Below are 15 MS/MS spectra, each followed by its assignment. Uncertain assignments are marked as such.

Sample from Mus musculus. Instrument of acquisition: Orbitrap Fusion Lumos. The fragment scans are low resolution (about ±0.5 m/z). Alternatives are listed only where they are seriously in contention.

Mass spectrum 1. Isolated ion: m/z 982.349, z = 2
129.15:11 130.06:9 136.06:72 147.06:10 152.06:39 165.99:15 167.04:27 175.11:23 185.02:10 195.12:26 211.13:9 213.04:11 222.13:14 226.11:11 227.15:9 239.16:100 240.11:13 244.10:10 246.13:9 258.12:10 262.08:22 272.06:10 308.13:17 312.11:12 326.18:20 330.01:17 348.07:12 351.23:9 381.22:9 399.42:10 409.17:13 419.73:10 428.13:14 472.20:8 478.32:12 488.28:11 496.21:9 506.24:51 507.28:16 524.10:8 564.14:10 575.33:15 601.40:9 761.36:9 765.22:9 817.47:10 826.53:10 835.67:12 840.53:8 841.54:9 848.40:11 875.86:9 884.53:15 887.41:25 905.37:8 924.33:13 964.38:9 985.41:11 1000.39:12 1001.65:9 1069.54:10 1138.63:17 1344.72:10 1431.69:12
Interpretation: THSTSSS[Phospho]IGS[Phospho]GES[Phospho]PFSR [20%] / THSTS[Phospho]SS[Phospho]IGSGES[Phospho]PFSR [15%] / THST[Phospho]SSS[Phospho]IGSGES[Phospho]PFSR [15%] / THSTSS[Phospho]S[Phospho]IGSGES[Phospho]PFSR [15%]
Peaks accounted for for the leading candidate: 175.11 = y1, 262.08 = y2, 506.24 = y4, 239.16 = b2, 326.18 = b3, 244.10 = y2-18, 488.28 = y4-18, 575.33 = y5-98, 761.36 = y7-98, 985.41 = y9-98, 308.13 = b3-18, 496.21 = b5-18, 211.13 = a2, 409.17 = y3 or b4-18, 507.28 = y4 M+1

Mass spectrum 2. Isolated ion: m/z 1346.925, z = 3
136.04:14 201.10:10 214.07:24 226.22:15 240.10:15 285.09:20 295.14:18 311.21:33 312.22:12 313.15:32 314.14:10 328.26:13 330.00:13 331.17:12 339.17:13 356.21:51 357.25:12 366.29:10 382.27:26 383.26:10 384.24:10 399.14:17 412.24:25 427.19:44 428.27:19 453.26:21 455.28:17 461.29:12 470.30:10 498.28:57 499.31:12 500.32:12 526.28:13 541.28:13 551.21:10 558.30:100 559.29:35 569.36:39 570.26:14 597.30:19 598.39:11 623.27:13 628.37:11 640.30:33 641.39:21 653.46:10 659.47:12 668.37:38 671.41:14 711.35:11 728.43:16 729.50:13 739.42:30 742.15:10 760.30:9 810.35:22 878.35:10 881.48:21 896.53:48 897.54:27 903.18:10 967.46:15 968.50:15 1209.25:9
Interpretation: no peptide assigned

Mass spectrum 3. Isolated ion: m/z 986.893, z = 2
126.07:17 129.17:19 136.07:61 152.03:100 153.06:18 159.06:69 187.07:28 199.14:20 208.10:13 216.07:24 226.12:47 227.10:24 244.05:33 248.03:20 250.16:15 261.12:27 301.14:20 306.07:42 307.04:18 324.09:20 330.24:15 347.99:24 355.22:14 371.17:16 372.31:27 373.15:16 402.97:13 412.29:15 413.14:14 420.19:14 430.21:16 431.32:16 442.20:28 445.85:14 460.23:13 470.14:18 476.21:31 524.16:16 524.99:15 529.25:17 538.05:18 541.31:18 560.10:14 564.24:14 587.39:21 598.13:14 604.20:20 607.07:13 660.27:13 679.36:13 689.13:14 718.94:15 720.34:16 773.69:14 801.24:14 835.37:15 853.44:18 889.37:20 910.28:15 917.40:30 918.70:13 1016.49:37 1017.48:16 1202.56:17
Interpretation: SVNEENGEVS[Phospho]EDQSQNK [99%]
Modifications: phosphorylation on S10 | From protein: Serine/threonine-protein kinase PRP4 homolog (Prp4k, Q61136)
Peaks accounted for: 261.12 = y2, 476.21 = y4, 604.20 = y5, 187.07 = b2, 301.14 = b3, 430.21 = b4, 244.05 = y2-17, 371.17 = y3-18, 917.40 = y8-98, 1016.49 = y9-98, 1202.56 = y11-98, 159.06 = a2, 1017.48 = y9-98 M+1

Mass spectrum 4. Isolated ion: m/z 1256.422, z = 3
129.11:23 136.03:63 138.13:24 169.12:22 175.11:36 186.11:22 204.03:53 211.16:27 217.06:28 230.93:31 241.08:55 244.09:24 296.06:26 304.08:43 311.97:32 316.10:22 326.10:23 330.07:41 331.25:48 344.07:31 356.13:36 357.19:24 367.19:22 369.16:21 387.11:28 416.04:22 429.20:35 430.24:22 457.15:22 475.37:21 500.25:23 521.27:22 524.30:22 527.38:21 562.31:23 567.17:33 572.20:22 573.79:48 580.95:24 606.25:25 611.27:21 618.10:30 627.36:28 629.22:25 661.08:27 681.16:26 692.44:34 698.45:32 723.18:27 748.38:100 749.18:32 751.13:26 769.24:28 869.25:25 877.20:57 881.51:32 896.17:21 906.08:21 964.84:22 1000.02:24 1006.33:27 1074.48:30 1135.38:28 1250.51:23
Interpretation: unknown

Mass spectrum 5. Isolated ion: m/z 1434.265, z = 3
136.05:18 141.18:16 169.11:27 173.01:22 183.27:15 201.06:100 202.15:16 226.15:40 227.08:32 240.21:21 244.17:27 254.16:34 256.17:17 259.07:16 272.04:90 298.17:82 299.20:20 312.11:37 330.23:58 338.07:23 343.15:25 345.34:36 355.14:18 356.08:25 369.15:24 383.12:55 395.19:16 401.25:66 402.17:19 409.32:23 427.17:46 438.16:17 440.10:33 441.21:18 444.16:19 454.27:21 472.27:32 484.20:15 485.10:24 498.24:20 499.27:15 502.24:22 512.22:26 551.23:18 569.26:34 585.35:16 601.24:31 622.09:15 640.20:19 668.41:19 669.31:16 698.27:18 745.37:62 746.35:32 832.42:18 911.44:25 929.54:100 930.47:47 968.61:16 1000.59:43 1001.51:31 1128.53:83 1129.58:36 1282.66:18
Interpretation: no reliable match

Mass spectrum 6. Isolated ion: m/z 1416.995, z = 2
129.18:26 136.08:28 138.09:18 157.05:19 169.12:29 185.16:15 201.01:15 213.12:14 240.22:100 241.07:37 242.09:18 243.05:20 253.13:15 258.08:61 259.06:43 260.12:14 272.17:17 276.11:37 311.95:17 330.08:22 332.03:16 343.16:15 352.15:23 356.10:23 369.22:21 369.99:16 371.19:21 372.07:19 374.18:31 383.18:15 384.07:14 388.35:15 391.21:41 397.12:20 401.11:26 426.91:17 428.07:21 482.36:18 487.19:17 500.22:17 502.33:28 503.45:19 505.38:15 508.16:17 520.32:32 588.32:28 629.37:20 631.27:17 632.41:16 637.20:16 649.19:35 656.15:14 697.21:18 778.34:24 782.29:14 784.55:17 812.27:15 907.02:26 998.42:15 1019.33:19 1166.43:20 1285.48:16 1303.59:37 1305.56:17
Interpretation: none found

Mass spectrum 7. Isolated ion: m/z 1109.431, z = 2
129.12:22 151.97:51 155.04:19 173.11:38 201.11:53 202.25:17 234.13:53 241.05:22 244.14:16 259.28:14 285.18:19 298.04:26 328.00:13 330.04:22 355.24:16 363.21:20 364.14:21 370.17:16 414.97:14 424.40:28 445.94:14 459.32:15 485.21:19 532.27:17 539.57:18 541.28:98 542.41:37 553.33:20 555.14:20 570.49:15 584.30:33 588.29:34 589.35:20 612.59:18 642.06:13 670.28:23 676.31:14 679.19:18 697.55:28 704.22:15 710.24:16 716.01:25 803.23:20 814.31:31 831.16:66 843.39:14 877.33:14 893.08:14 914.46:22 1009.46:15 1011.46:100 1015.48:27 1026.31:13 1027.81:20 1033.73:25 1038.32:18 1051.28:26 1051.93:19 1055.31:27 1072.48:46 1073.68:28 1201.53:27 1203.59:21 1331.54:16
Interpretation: not identified

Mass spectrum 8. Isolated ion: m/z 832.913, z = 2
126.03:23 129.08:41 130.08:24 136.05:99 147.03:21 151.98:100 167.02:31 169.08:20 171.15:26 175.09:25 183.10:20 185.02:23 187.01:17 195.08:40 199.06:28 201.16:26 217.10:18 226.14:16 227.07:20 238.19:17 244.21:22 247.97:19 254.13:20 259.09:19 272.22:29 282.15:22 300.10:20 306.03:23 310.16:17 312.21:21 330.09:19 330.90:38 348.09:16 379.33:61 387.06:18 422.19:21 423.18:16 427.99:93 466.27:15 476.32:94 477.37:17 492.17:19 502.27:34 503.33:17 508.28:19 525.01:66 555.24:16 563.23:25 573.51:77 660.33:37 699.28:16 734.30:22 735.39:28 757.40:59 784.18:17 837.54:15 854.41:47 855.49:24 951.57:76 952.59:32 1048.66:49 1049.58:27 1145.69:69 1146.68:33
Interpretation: SPS[Phospho]PAPPPPPPPPPPR [65%] / S[Phospho]PSPAPPPPPPPPPPR [35%]
From protein: Serine/arginine repetitive matrix protein 1 (Srrm1, Q52KI8)
Peaks accounted for for the leading candidate: 175.09 = y1, 272.22 = y2, 466.27 = y4, 563.23 = y5, 660.33 = y6, 757.40 = y7, 854.41 = y8, 427.99 = y8^2, 951.57 = y9, 476.32 = y9^2, 1048.66 = y10, 525.01 = y10^2, 1145.69 = y11, 573.51 = y11^2, 185.02 = b2, 167.02 = b2-18, 254.13 = b3-98, 422.19 = b5-98, 502.27 = b5-18, 492.17 = a5, 784.18 = parent-98^2, 855.49 = y8 M+1, 952.59 = y9 M+1, 1049.58 = y10 M+1, 1146.68 = y11 M+1

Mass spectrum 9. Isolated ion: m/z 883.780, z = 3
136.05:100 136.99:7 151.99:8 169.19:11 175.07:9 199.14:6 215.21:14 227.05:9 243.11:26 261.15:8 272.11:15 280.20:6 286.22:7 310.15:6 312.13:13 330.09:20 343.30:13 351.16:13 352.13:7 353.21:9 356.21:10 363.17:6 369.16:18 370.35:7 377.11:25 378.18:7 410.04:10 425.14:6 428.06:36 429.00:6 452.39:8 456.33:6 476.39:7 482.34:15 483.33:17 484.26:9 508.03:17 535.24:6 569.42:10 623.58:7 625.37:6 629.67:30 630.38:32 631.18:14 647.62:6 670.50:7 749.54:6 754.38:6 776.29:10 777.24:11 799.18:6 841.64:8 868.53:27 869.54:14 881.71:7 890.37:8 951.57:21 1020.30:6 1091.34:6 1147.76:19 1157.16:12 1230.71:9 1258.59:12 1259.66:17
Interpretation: ELILSSEPSPAVT[Phospho]PVT[Phospho]PTTLIAPR [80%] / ELILSSEPS[Phospho]PAVTPVT[Phospho]PTTLIAPR [10%]
From protein: Sorting nexin-2 (Snx2, Q9CWK8)
Peaks accounted for for the leading candidate: 175.07 = y1, 272.11 = y2, 343.30 = y3, 456.33 = y4, 569.42 = y5, 670.50 = y6, 868.53 = y8, 623.58 = y11^2, 1091.34 = y20^2, 243.11 = b2, 356.21 = b3, 951.57 = y9-98, 476.39 = y9-98^2, 625.37 = b6-18, 215.21 = a2, 1147.76 = y21^2 or y11-98

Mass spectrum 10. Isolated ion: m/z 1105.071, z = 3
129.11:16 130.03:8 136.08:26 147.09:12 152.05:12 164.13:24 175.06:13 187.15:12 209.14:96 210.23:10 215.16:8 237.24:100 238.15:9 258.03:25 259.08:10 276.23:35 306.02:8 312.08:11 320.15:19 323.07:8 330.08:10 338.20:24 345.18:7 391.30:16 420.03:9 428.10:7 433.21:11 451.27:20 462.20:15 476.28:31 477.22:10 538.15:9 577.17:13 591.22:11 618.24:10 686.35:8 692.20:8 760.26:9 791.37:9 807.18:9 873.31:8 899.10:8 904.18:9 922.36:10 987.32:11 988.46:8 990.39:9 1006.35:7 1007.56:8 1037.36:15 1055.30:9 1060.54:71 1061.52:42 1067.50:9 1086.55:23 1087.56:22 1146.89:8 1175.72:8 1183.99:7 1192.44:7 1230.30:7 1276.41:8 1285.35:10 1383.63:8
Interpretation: no confident match

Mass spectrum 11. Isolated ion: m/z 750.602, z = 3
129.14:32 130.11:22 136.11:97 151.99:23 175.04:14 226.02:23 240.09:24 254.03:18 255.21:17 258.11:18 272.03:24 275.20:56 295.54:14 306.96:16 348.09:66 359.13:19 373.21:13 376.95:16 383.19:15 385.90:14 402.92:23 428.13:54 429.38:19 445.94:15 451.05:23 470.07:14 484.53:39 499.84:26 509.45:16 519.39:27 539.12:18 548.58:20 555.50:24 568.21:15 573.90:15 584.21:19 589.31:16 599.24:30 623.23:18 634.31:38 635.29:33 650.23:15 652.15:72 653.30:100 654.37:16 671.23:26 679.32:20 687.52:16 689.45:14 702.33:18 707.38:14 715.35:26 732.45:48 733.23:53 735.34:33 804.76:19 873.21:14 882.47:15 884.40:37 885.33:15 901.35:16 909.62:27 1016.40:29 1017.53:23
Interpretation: KETSSSDS[Phospho]SEDS[Phospho]SEDEDKK [20%] / KETSSSDS[Phospho]SEDSS[Phospho]EDEDKK [15%] / KETSSSDSSEDS[Phospho]S[Phospho]EDEDKK [10%] / KETSSSDSS[Phospho]EDS[Phospho]SEDEDKK [10%]
Peaks accounted for for the leading candidate: 275.20 = y2, 519.39 = y4, 634.31 = y5, 509.45 = y8^2, 359.13 = b3, 735.34 = b7, 129.14 = y1-18, 373.21 = y3-17, 402.92 = b8-98^2, 568.21 = b11-98^2, 652.15 = b12-98^2, 707.38 = a7

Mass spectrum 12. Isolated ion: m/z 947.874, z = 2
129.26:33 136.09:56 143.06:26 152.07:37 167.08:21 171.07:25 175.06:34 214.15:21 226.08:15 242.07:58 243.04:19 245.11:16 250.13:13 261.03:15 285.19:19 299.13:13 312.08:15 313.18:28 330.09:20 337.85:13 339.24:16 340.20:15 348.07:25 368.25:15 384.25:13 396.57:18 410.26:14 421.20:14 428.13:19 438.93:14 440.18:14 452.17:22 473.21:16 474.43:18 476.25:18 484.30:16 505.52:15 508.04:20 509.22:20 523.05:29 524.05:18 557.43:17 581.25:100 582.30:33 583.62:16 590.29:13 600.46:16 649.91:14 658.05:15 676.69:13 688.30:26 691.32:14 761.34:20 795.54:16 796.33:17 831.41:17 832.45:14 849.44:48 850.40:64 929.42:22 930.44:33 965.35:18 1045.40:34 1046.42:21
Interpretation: no reliable match

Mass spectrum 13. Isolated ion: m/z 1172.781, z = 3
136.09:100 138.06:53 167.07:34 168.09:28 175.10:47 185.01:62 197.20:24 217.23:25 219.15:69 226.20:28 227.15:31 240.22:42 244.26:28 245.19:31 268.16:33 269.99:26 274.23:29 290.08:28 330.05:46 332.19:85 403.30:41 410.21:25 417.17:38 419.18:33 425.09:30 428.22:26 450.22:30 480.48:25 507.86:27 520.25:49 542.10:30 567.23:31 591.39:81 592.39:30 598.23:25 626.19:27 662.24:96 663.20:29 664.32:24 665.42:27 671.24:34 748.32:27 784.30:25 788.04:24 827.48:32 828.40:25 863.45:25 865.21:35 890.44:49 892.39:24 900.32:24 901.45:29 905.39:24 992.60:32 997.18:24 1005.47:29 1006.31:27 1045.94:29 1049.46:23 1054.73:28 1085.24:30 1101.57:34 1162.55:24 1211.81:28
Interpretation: unknown

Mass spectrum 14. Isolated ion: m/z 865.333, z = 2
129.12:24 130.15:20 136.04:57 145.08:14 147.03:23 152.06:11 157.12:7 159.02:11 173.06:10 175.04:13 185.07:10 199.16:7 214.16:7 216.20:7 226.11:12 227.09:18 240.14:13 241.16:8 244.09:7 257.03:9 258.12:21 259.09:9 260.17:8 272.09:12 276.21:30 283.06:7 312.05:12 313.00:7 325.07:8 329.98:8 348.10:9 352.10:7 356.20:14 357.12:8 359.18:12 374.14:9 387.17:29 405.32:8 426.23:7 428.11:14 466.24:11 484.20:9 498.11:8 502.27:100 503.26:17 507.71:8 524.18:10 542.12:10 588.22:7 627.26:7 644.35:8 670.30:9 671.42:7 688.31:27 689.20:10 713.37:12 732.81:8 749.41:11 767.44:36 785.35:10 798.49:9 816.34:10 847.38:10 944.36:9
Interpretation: TAS[Phospho]DSDEQQWPEEK [55%] / TASDS[Phospho]DEQQWPEEK [40%]
From protein: Sister chromatid cohesion protein PDS5 homolog B (Pds5b, Q4VA53)
Peaks accounted for for the leading candidate: 147.03 = y1, 276.21 = y2, 405.32 = y3, 502.27 = y4, 173.06 = b2, 542.12 = b5, 129.12 = y1-18, 258.12 = y2-18, 387.17 = y3-18, 484.20 = y4-18, 670.30 = y5-18, 357.12 = b4-98, 524.18 = b5-18, 145.08 = a2, 312.05 = a3, 688.31 = y5 or b7-98, 816.34 = y6 or b8-98, 944.36 = y7 or b9-98, 159.02 = immonium W, 503.26 = y4 M+1

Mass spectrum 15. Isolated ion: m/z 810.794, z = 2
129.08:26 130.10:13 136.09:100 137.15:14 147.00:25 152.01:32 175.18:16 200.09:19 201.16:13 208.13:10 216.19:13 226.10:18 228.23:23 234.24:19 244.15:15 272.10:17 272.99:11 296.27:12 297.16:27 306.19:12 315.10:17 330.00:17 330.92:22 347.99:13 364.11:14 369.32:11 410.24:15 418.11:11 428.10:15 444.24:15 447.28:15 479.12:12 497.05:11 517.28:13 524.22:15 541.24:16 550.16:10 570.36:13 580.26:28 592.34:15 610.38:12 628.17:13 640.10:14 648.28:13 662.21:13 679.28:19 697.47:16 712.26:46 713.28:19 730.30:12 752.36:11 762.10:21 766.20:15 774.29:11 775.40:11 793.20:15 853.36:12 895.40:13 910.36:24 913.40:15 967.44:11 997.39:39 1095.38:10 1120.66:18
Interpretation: S[Phospho]SASLSGSSSSSSSS[Phospho]R [15%] / SS[Phospho]ASLSGSSSSSSSS[Phospho]R [15%] / SSAS[Phospho]LSGSSSSSSSS[Phospho]R [10%] / S[Phospho]SASLSGSSSSSS[Phospho]SSR [5%]
Peaks accounted for for the leading candidate: 175.18 = y1, 1095.38 = y11, 648.28 = y13^2, 244.15 = y2-98, 418.11 = y4-98, 592.34 = y6-98, 679.28 = y7-98, 766.20 = y8-98, 853.36 = y9-98, 910.36 = y10-98, 997.39 = y11-98, 228.23 = b3-98, 315.10 = b4-98, 428.10 = b5-98, 913.40 = b10-18, 762.10 = parent-98^2